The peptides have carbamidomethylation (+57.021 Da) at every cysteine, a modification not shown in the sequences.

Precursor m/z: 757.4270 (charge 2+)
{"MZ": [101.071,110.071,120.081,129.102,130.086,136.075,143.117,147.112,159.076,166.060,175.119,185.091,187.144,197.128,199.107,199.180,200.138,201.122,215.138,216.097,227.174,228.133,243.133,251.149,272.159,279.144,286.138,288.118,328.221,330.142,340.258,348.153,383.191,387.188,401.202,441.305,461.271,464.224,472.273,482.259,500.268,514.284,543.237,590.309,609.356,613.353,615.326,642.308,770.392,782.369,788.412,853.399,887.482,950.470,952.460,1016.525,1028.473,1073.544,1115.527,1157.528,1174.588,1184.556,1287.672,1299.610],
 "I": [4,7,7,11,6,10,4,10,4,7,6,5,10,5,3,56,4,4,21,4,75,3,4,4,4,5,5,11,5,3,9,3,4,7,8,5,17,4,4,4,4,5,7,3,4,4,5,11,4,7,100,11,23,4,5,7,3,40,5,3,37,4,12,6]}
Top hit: LLLTGEVPTESQVK (prob. 0.99)
PTMs: none | Theoretical neutral mass: 1512.8399 Da | Error: -0.3 ppm | Intensity explained: 78% | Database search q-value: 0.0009 | Species: Dictyostelium discoideum | Peptide ends: one end was not made by the enzyme
Identified fragments: 101.071 Q immonium, 129.102 y1-18, 130.086 y1-17, 147.112 y1, 159.076 internal TG, 187.144 internal LT-28, 197.128 internal VP, 199.107 internal PT, 199.180 a2, 200.138 internal QV-28, 215.138 internal LT, 216.097 internal SQ, 227.174 b2, 228.133 internal QV, 272.159 internal LTG, 286.138 internal GEV, 288.118 internal TGE, 328.221 internal LLT, 340.258 b3, 383.191 internal GEVP, 387.188 internal TGEV, 401.202 internal LTGE, 441.305 b4, 461.271 y4, 543.237 internal PTESQ, 590.309 y5, 609.356 b6-18, 642.308 internal PTESQV, 788.412 y7, 887.482 y8, 1016.525 y9, 1073.544 y10, 1174.588 y11, 1287.672 y12

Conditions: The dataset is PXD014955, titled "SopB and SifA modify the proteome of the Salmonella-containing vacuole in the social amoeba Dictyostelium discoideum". Organisms in this study: Dictyostelium discoideum and Salmonella enterica subsp. enterica serovar Typhimurium str. 14028S. Recorded for this sample: fraction: gel slice 6. The protease here was trypsin. Instrument used: Q Exactive. Fragmentation used: HCD.